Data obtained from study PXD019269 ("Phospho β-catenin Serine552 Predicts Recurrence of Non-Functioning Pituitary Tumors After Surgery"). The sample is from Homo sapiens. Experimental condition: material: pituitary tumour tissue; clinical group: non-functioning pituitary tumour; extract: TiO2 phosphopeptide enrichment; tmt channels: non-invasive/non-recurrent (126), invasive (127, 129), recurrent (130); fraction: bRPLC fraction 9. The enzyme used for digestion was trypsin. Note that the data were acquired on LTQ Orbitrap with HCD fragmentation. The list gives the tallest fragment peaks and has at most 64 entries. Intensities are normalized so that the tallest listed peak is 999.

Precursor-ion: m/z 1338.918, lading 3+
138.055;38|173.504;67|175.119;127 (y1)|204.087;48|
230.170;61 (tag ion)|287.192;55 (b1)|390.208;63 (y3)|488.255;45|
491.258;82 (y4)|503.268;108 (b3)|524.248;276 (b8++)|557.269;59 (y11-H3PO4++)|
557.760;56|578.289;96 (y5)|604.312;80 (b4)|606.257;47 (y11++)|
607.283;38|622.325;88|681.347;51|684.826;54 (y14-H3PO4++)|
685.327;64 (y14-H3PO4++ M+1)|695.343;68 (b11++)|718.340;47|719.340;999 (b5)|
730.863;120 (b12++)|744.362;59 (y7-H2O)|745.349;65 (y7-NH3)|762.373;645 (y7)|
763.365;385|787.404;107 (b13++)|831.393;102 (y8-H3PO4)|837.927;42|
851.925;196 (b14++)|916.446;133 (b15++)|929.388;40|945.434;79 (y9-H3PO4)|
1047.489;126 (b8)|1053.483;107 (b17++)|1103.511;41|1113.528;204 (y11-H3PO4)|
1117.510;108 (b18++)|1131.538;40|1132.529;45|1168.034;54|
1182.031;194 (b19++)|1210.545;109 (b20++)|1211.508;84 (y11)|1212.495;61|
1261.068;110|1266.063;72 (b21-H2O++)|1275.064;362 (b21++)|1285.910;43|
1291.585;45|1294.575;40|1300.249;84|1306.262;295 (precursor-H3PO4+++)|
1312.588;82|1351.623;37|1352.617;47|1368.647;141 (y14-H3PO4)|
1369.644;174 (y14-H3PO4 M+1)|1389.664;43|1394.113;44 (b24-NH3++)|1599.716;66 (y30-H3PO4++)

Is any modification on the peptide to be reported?
Yes. Modification(s): a TMT 6/10/11-plex tag on the N-terminus, carbamidomethylation on C16 and phosphorylation on S28.

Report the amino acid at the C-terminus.
Arginine [R].

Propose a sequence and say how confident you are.
(tmt)-GSETDGRDQTIALEEC(cam)NQEGEPGTPANS(ph)PSSTSQR, probability 0.99

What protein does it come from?
Immunoglobulin superfamily member 1 (IGSF1, Q8N6C5), residues 1293 to 1327.

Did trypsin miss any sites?
Total missed: 1 (after R7).